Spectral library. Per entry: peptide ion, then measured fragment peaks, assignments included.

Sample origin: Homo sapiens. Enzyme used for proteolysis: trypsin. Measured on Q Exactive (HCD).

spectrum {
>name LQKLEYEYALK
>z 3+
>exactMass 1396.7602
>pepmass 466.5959
# peak_mz	intensity	ion
101.108	0.042	imm. K
102.056	0.148	imm. E
110.072	0.167
112.087	0.041
115.088	0.058
120.081	0.524
123.117	0.043
129.067	0.051
129.102	0.898	y1-H2O
130.066	0.141
130.086	0.329	y1-NH3
131.119	0.184
136.076	1.000	imm. Y
136.086	0.047
140.082	0.032
143.095	0.054
147.113	0.653	y1
157.109	0.034
157.134	0.114
159.092	0.109
167.056	0.053
169.134	0.054
173.129	0.131
175.119	0.234
201.124	0.140
211.108	0.039
215.139	0.040
223.066	0.042
223.155	0.041
225.063	0.055
228.136	0.134
235.109	0.105
239.151	0.139
240.134	0.220
242.150	0.142	b2
243.134	0.043
249.160	0.110
260.198	0.184	y2
265.117	0.049
293.115	0.126
331.235	0.175	y3
351.167	0.048
353.221	0.133	b3-NH3
361.027	0.202
363.025	0.405
433.083	0.207
455.584	0.057
457.267	0.131
482.264	0.045
494.299	0.125	y4
500.299	0.047
549.841	0.053
578.815	0.057	y9++
605.324	0.044	y5-H2O
623.343	0.057	y5
633.840	0.046	y10-H2O++
634.341	0.164	y10-NH3++
648.371	0.037
652.346	0.045
653.355	0.065
658.392	0.140
786.415	0.107	y6
871.516	0.050
897.440	0.044	y7-H2O
915.448	0.118	y7
1028.519	0.129
}
Reliability: 99%

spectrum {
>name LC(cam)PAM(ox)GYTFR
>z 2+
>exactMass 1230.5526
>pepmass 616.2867
# peak_mz	intensity	ion
101.071	0.061
102.056	0.036
110.072	0.137
120.081	0.374	imm. F
126.055	0.101
127.087	0.157
129.102	0.360
130.086	0.112
131.118	1.000
133.043	0.062	imm. C(cam)
136.076	0.583	imm. Y
141.102	0.180
143.118	0.044
147.113	0.221
155.082	0.144
157.134	0.220
167.119	0.035
169.097	0.176
175.119	0.260	y1
183.113	0.047
185.092	0.038
195.113	0.044
197.128	0.042
214.082	0.170
219.148	0.224
226.120	0.035
232.093	0.148
244.166	0.032
246.126	0.131	a2
247.144	0.140
252.132	0.041
257.095	0.154
274.122	0.338	b2
277.458	0.033
316.132	0.052	internal PAM(ox)
317.181	0.117
343.234	0.060
345.177	0.098
409.723	0.156
447.726	0.171	y8-CH4SO++
458.251	0.580
471.291	0.205
479.727	0.360	y8++
506.778	0.367
525.470	0.036
528.288	0.035
643.316	0.233	y5
676.662	0.052
721.360	0.212
722.363	0.238
726.357	0.043	y6-CH4SO
770.426	0.038
786.365	0.052
790.344	0.116
797.383	0.115
818.440	0.393
821.426	0.116
861.391	0.123	y7
894.446	0.809	y8-CH4SO
915.494	0.469
958.449	0.410	y8
983.594	0.043
}
Reliability: 99%